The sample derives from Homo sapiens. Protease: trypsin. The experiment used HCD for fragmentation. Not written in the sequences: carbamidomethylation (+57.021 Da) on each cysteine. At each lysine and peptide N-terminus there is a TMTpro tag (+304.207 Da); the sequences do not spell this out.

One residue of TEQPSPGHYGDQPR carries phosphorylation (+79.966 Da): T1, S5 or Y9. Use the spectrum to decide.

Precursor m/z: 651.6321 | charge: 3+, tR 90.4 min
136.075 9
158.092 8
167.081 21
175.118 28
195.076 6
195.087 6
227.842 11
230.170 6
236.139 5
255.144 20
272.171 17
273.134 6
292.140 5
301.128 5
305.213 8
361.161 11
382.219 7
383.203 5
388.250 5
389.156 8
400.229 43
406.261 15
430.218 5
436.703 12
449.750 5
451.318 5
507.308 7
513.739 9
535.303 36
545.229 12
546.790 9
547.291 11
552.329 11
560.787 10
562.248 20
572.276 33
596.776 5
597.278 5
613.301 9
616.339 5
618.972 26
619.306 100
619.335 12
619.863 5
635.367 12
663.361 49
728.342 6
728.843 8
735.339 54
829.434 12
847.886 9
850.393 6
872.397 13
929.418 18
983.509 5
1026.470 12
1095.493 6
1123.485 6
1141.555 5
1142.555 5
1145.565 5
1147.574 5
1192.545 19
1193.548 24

Compatible with b1 at 406.261, b2 at 535.303 and b3 at 663.361: S5. Not compatible: T1. The observation of y6 at 735.339, y7 at 872.397 and y8 at 929.418 is consistent with S5 and inconsistent with Y9. TEQPS[+79.9663]PGHYGDQPR, with S5 as the site.

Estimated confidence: 99%
Assigned peaks: 136.08: imm(Y), 158.09: y1-NH3, 175.12: y1, 195.09: internal-GH, 255.14: y2-NH3, 272.17: y2, 273.13: internal-HY-CO, 292.14: internal-PGH, 301.13: internal-HY, 305.21: whole tag, 382.22: y3-H2O, 383.20: y3-NH3, 400.23: y3, 406.26: b1, 436.70: y7 2+, 507.31: a2, 513.74: y9 2+, 535.30: b2, 560.79: b8-H3PO4 2+, 572.28: y5, 596.78: y11-H3PO4 2+, 597.28: y11-H3PO4 2+ iso1, 618.97: precursor-H3PO4 3+, 635.37: a3, 663.36: b3, 728.34: b11-H3PO4 2+, 728.84: b11-H3PO4 2+ iso1, 735.34: y6, 829.43: b5-H3PO4, 872.40: y7, 929.42: y8, 983.51: b7-H3PO4, 1026.47: y9, 1095.49: y10-H3PO4, 1192.55: y11-H3PO4, 1193.55: y11-H3PO4 iso1